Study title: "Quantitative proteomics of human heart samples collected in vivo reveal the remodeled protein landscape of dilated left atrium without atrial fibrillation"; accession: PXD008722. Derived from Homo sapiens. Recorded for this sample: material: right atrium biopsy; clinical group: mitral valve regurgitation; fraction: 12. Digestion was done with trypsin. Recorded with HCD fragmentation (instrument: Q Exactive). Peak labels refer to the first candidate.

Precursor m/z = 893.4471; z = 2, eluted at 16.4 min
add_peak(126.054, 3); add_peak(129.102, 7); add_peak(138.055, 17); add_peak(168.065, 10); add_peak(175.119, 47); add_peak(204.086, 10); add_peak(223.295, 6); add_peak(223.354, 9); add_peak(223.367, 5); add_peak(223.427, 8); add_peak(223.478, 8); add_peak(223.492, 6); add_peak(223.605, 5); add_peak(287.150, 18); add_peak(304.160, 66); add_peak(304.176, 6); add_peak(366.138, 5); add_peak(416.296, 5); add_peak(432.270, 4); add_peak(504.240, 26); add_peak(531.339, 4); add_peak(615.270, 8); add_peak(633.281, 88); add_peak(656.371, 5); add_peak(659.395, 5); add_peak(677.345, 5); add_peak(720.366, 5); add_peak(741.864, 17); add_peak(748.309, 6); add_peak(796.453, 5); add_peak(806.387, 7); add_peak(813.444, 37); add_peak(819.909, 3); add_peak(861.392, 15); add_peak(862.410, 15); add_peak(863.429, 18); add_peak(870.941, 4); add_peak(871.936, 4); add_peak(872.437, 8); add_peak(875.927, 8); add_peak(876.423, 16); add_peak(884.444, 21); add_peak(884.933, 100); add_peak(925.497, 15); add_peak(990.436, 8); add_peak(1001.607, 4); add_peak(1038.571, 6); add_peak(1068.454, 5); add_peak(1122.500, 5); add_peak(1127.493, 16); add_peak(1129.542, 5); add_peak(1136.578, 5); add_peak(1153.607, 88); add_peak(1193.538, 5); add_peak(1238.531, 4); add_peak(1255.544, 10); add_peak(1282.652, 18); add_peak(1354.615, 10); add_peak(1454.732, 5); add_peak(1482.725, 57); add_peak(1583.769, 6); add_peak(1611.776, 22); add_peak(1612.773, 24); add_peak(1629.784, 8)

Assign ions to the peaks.
175.119 [y1], 304.160 [y2], 504.240 [y4], 633.281 [y5], 748.309 [y6], 861.392 [y7], 990.436 [y8], 1127.493 [y9], 1255.544 [y10], 1354.615 [y11], 819.909 [y13^2+], 304.176 [b2], 432.270 [b3], 531.339 [b4], 659.395 [b5], 796.453 [b6], 925.497 [b7], 1038.571 [b8], 1153.607 [b9], 1282.652 [b10], 677.345 [b11^2+], 1482.725 [b12], 741.864 [b12^2+], 1611.776 [b13], 806.387 [b13^2+], 615.270 [y5-H2O], 1238.531 [y10-NH3], 287.150 [b2-NH3], 1136.578 [b9-NH3], 1454.732 [a12], 1583.769 [a13], 884.444 [precursor-H2O^2+], 884.933 [precursor-NH3^2+], 1612.773 [b13 iso1]

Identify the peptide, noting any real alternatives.
FRKVQHELDEAEER
Confidence: near certain, 99%
Other possibilities: none